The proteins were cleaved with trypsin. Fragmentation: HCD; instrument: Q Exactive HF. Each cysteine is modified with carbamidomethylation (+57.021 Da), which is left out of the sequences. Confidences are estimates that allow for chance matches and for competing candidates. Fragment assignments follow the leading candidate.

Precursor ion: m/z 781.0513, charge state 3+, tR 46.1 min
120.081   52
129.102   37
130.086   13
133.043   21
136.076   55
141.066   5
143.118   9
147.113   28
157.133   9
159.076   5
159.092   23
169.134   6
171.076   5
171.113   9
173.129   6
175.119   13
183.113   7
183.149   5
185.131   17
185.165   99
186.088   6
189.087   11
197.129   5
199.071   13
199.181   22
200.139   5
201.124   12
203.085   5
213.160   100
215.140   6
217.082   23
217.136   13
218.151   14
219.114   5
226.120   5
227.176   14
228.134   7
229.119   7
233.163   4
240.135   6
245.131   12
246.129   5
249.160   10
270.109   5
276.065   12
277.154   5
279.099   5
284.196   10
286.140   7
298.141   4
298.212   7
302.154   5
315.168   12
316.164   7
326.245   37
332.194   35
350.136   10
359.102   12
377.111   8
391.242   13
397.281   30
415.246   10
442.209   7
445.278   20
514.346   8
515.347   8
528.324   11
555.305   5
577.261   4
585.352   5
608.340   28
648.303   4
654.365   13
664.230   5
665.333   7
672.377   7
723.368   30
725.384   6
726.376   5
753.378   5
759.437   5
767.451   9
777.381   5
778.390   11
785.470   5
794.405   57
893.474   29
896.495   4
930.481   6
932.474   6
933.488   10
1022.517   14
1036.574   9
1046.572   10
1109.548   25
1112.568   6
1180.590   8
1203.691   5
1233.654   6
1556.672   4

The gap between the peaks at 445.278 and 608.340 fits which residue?
Spacing 163.062 -> tyrosine (Y), residue mass 163.063.

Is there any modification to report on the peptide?
The answer is no.

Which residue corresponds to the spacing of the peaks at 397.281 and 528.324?
The observed gap, 131.043, agrees with the residue mass of methionine (M), 131.040.

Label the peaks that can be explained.
213.160: b2, 185.165: a2, 794.405: y7, 136.076: immonium Y, 326.245: b3, 129.102: y1-H2O, 332.194: y3, 723.368: y6, 397.281: b4, 893.474: y8, 147.113: y1, 608.340: y5, 1109.548: y10, 217.082: int. DT, 199.181: int. II-CO, 133.043: immonium C(cam), 445.278: y4, 218.151: y2, 227.176: int. II, 1022.517: y9, 199.071: int. DT-H2O, 130.086: y1-NH3, 654.365: b7-H2O, 276.065: int. CD, 201.124: y2-NH3, 359.102: int. CDT-H2O, 315.168: y3-NH3, 189.087: int. DT-CO, 528.324: b5, 350.136: int. ADY, 249.160: int. YL-CO, 171.113: int. VA, 767.451: b8-H2O, 143.118: int. VA-CO, 1180.590: y11, 377.111: int. CDT, 286.140: int. VAD, 672.377: b7, 228.134: int. LN, 298.212: int. IIA, 229.119: int. EV, 186.088: int. NA, 200.139: y2-H2O, 277.154: int. YL, 141.066: int. AS-H2O, 159.076: int. AS, 279.099: int. DY, 203.085: int. AM, 777.381: y7-NH3

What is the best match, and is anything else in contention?
1. VIIAMGSICDTASEVADYLNAK: 99%

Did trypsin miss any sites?
None present.

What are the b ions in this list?
b2, b3, b4, b5 and b7.

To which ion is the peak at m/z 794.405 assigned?
For m/z 794.405, the assignment is y7: the last 7 residues (ADYLNAK), charge 1+.

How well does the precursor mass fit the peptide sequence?
A theoretical m/z of 781.0520 puts the error at -0.9 ppm.